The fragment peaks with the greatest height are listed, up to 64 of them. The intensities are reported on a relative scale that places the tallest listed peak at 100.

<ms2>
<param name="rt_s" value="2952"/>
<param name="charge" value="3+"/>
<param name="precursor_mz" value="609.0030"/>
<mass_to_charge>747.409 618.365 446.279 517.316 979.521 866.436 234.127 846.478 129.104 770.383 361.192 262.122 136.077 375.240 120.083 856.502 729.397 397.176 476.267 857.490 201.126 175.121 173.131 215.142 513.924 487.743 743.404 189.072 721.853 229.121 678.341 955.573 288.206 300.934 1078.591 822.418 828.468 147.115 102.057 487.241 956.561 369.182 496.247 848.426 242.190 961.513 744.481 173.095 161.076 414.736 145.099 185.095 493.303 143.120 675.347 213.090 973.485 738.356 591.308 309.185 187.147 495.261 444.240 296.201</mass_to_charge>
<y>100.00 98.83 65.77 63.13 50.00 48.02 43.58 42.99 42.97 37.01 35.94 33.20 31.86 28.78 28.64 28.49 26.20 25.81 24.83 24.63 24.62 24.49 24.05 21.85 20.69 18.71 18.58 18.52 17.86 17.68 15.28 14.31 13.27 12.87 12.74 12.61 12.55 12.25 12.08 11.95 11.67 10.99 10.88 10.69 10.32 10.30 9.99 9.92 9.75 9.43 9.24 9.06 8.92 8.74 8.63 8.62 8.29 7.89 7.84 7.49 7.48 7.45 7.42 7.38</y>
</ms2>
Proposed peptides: {"LKTDTYSGIVETAASIR": "confident"}
Modified residues: none
Chemical formula: C79H133N21O28
Calculated monoisotopic mass: 1823.9629 Da
Cleavages seen: 10 of 16
Precursor neutral mass: 1823.987 Da
Residues the ladder does not order: L1-K2, T3-G8
Peak annotations:
102.057: immonium E
136.077: immonium Y
145.099: int. TA-CO
173.095: int. TA
173.131: int. SI-CO
175.121: y1
201.126: int. SI
229.121: int. VE
242.190: b2
288.206: y2
375.240: y3
414.736: y8-H2O++
446.279: y4
517.316: y5
618.365: y6
729.397: y7-H2O
747.409: y7
828.468: y8-H2O
846.478: y8
848.426: b8-H2O
866.436: b8
961.513: b9-H2O
979.521: b9
1078.591: b10

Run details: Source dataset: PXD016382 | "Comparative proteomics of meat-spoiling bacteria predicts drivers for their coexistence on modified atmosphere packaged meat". Sample details: material: bacterial cells; medium: meat simulation medium; time: exponential growth phase. Digestion was done with trypsin. Precursors were fragmented using HCD; instrument: Q Exactive HF-X.